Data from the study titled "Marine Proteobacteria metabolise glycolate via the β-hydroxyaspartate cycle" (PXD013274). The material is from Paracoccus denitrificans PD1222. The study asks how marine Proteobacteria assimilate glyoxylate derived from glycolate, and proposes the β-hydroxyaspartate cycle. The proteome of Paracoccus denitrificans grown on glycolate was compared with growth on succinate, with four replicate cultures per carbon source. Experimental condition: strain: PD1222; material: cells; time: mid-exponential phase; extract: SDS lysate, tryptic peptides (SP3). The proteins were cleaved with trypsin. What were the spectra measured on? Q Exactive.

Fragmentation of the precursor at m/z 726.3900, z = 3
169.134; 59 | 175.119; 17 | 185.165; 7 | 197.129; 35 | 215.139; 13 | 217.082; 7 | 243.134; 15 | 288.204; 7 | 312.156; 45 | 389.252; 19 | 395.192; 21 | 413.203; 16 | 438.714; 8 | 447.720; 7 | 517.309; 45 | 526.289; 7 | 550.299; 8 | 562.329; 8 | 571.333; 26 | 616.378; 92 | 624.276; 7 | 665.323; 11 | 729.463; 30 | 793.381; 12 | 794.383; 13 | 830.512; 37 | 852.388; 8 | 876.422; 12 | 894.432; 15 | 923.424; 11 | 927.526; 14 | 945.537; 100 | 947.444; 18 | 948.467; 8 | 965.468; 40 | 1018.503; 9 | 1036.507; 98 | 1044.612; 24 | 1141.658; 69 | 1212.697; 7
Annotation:
175.12	y1 +R
288.20	y2 +I
389.25	y3 +T
517.31	y4 +Q
616.38	y5 +V
729.46	y6 +L
830.51	y7 +T
945.54	y8 +D
1044.61	y9 +V
1141.66	y10 +P
571.33	y10(2+)
1212.70	y11 +A
243.13	b2 +IE
550.30	b5 +VAH
665.32	b6 +D
793.38	b7 +Q
894.43	b8 +T
447.72	b8(2+)
965.47	b9 +A
1036.51	b10 +A
927.53	y8-H2O
562.33	y10-H2O(2+)
876.42	b8-H2O
438.71	b8-H2O(2+)
1018.50	b10-H2O
215.14	a2
169.13	int PV-CO
197.13	int PV
217.08	int DT
312.16	int PVD
413.20	int PVDT
526.29	int PVDTL
794.38	b7 isotope
Candidate peptides:
#1 IEVAHDQTAAPVDTLVQTIR, near certain
PTMs: none
Calculated monoisotopic mass: 2176.1488 Da
Matched intensity: 92%
Cleavages seen: 16 of 19
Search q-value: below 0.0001
Observed mass: 2176.148 Da
Order not shown by the fragments: I1-E2, V3-H5